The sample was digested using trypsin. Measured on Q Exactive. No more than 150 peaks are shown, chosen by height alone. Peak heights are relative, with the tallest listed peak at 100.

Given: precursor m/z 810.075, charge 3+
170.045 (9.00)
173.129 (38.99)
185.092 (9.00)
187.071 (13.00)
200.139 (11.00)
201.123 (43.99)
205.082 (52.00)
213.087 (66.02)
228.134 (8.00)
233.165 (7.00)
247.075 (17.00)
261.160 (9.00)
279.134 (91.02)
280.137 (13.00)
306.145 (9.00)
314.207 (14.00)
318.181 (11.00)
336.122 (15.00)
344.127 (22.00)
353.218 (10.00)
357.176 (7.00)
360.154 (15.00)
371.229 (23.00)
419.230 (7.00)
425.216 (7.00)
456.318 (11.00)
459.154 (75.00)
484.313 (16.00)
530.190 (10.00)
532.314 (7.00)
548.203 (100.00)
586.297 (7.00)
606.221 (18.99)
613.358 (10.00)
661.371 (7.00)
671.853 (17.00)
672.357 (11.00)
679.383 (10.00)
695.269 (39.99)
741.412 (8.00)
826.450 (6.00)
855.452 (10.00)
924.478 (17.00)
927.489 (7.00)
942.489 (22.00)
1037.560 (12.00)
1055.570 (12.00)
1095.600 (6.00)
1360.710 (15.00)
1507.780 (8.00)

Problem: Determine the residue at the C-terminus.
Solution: A (alanine).

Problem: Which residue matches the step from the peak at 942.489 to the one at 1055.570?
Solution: The spacing comes out at 113.081. That corresponds to leucine or isoleucine (L/I), residue mass 113.084.

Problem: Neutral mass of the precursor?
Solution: 2427.203 Da. Working: subtract the proton mass 1.00728 from the m/z, then multiply by 3.

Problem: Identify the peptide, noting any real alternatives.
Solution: SLLGIEGANSIFTGFLLFPDMDA 99%

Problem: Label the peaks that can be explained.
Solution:
| m/z | ion |
|---|---|
| 205.08 | y2 |
| 336.12 | y3 |
| 548.20 | y5 |
| 695.27 | y6 |
| 201.12 | b2 |
| 314.21 | b3 |
| 371.23 | b4 |
| 484.31 | b5 |
| 613.36 | b6 |
| 741.41 | b8 |
| 855.45 | b9 |
| 942.49 | b10 |
| 1055.57 | b11 |
| 1360.71 | b14 |
| 1507.78 | b15 |
| 187.07 | y2-H2O |
| 530.19 | y5-H2O |
| 353.22 | b4-H2O |
| 924.48 | b10-H2O |
| 1037.56 | b11-H2O |
| 173.13 | a2 |
| 456.32 | a5 |
| 185.09 | internal-PD-CO |
| 213.09 | internal-PD |
| 233.17 | internal-IF-CO |
| 247.08 | internal-DM |
| 261.16 | internal-IF |
| 306.15 | internal-FTG |
| 318.18 | internal-GFL |
| 344.13 | internal-PDM |
| 357.18 | internal-GIEG |
| 360.15 | internal-FPD |
| 419.23 | internal-IFTG |
| 459.15 | internal-PDMD |